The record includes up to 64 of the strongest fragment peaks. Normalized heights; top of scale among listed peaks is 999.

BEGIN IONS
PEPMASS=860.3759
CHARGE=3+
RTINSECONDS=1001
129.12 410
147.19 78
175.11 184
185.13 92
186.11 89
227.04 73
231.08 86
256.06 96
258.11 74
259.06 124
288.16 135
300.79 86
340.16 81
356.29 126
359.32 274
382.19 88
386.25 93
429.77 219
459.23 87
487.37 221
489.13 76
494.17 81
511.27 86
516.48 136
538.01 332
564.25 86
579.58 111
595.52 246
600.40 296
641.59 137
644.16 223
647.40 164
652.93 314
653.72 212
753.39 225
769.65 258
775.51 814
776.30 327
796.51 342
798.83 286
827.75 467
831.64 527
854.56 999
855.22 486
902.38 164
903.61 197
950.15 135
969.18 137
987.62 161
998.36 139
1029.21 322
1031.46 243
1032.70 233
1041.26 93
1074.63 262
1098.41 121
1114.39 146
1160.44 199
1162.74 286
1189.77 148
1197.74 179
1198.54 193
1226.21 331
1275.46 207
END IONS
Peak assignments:
175.11,y1 +R
288.16,y2 +I
359.32,y3 +A
487.37,y4 +K
600.40,y5 +I
300.79,y5^2+
987.62,y8 +EEE
1074.63,y9 +S
538.01,y9^2+
1189.77,y10 +D
595.52,y10^2+
652.93,y11^2+ +D
1197.74,y20^2+
798.83,y20^3+
1226.21,y21^2+ +G
129.12,b3^2+ +KGA
386.25,b4 +E
258.11,b5^2+ +E
902.38,b8 +EEE
1031.46,b9 +E
516.48,b9^2+
1160.44,b10 +E
1275.46,b11 +D
753.39,b13^2+ +DD
429.77,y7^2+ or y11-18^3+
854.56,prec-18^3+
Candidate peptides: {"KGAEEEEEEEDDDSEEEIKAIR": 0.99}
PTMs: none | Molecular formula: C103H163N27O50 | Precursor error: +0.6 ppm | Species: Mus musculus | Measured neutral mass: 2578.106 Da | Residues whose order the peaks leave open: none

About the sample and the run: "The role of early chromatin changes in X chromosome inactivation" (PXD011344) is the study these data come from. The sample is from Mus musculus. Sample conditions: strain: TX1072 female embryonic stem cell line or derived clone; material: embryonic stem cell nuclear extract; extract: anti-FLAG immunoprecipitation, on-bead digest. The sample was digested using trypsin. Which instrument and fragmentation? Orbitrap Fusion and HCD. Fragment masses are of low resolution, good to about 0.5 m/z.